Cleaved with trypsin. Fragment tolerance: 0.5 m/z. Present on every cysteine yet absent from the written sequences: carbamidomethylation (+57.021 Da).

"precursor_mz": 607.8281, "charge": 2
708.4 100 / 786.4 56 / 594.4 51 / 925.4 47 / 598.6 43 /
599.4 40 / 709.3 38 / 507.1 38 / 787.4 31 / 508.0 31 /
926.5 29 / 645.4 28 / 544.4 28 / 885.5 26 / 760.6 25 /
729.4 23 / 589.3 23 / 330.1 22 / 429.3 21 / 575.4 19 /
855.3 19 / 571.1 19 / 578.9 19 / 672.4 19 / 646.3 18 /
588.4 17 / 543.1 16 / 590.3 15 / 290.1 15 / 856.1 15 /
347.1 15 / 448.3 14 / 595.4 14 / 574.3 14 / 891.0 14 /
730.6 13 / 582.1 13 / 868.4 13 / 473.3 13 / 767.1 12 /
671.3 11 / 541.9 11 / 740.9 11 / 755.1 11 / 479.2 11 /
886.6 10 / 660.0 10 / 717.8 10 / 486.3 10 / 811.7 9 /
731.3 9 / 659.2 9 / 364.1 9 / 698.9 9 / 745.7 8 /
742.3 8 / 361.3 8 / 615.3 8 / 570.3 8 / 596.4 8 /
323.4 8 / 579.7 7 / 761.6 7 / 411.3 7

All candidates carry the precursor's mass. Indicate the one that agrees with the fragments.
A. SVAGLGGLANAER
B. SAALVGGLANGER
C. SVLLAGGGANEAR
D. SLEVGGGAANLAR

D (SLEVGGGAANLAR).

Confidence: 0.99
Labelled peaks: 330.1 is b3+, 411.3 is b4-H2O+, 429.3 is b4+, 473.3 is y4+, 486.3 is b5+, 544.4 is y5+, 598.6 is precursor-H2O++, 615.3 is y6+, 671.3 is b8+, 672.4 is y7+, 729.4 is y8+, 730.6 is y8+ 13C, 742.3 is b9+, 786.4 is y9+, 787.4 is y9+ 13C, 885.5 is y10+, 886.6 is y10+ 13C